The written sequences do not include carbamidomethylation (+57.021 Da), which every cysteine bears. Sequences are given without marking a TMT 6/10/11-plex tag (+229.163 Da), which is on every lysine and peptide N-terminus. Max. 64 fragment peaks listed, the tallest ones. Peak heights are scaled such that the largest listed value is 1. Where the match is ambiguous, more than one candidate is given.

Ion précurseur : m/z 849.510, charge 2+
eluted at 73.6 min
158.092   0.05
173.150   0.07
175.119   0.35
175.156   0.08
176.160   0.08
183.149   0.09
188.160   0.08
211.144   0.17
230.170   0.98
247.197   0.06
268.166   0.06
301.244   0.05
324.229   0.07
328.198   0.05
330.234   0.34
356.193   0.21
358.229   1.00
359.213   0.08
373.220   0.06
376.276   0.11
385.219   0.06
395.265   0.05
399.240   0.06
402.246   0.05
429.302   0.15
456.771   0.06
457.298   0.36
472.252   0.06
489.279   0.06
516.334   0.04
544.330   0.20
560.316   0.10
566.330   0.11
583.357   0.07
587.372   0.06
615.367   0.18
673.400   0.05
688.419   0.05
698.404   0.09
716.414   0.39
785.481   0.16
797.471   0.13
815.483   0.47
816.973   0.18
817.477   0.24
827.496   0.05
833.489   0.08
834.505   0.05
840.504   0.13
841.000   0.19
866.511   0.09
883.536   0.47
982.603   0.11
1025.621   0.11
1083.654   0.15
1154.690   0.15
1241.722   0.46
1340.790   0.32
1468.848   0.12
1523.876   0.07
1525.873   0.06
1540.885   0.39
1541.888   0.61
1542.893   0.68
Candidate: QVSATVPLIASGGIR
P(correct): 99%
Elemental formula: C72[13C]4H133N20[15N]O22 | Monoisotopic mass: 1697.0039 Da | Cleavages seen: 11 of 14 | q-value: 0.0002 | Taxon: Synechococcus sp. | Measured neutral mass: 1697.005 Da
Interpreted peaks:
158.092,y1-NH3
175.119,y1
183.149,PL-CO internal
211.144,PL internal
230.170,whole tag
324.229,PLI internal
328.198,y3-NH3
330.234,a1
358.229,b1
385.219,y4-NH3
395.265,PLIA internal
402.246,y4
429.302,a2
457.298,b2
472.252,y5-NH3
489.279,y5
516.334,a3
544.330,b3
560.316,y6
587.372,a4
615.367,b4
673.400,y7
688.419,a5
698.404,b5-H2O
716.414,b5
797.471,b6-H2O
815.483,b6
840.504,p-H2O 2+
841.000,p-NH3 2+
866.511,y9-NH3
883.536,y9
982.603,y10
1025.621,b8
1083.654,y11
1154.690,y12
1241.722,y13
1340.790,y14

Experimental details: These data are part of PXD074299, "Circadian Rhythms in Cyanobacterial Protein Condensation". organism=Synechococcus elongatus PCC 7942 = FACHB-805. Pellet and supernatant proteins chloroform-methanol extracted, trypsin digested, TMT labelled and fractionated; nano C18 Reprosil column, 180 min ACN gradient, Orbitrap Fusion Lumos DDA top20 HCD. Experimental condition: strain: PCC 7942; time: dusk; extract: insoluble pellet fraction. The digesting enzyme was trypsin. The mass spectrometer used was Orbitrap Fusion Lumos, with HCD as the fragmentation method.